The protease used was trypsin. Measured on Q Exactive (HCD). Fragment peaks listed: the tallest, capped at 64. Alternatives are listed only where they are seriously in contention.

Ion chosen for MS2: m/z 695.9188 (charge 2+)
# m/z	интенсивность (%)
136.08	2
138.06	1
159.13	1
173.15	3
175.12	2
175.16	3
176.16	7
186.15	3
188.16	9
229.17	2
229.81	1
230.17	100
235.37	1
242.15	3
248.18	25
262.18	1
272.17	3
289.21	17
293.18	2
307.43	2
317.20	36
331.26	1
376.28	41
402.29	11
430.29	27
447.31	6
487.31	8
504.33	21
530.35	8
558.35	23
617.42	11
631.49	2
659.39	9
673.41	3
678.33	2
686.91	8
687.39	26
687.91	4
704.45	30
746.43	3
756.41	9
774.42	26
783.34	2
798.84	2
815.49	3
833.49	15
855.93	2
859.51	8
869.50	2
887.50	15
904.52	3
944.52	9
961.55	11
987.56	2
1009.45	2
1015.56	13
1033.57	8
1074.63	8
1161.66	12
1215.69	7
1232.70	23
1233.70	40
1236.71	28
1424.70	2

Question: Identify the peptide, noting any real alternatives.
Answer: [+229.1629]-SLQESLQK[+229.1629], probability 99%

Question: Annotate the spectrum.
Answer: 230.17 = cleaved tag | 376.28 = y1 | 317.20 = b1 | 704.45 = y4 | 430.29 = b2 | 687.39 = b4 | 774.42 = b5 | 558.35 = b3 | 504.33 = y2 | 289.21 = a1 | 833.49 = y5 | 887.50 = b6 | 1015.56 = b7 | 961.55 = y6 | 617.42 = y3 | 402.29 = a2 | 756.41 = b5-H2O | 659.39 = a4 | 944.52 = y6-NH3 | 530.35 = a3 | 487.31 = y2-NH3 | 859.51 = a6 | 1074.63 = y7 | 686.91 = precursor-H2O²⁺ | 815.49 = y5-H2O | 746.43 = a5 | 242.15 = int. LQ | 869.50 = b6-H2O | 987.56 = a7

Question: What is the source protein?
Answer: Rho-associated protein kinase 1 (ROCK1, Q13464), residues 423 to 430.

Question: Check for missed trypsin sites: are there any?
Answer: None present.

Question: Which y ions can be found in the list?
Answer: y1, y2, y3, y4, y5, y6 and y7.

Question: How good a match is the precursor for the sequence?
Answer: Calculated m/z 695.9189 implies an error of -0.2 ppm.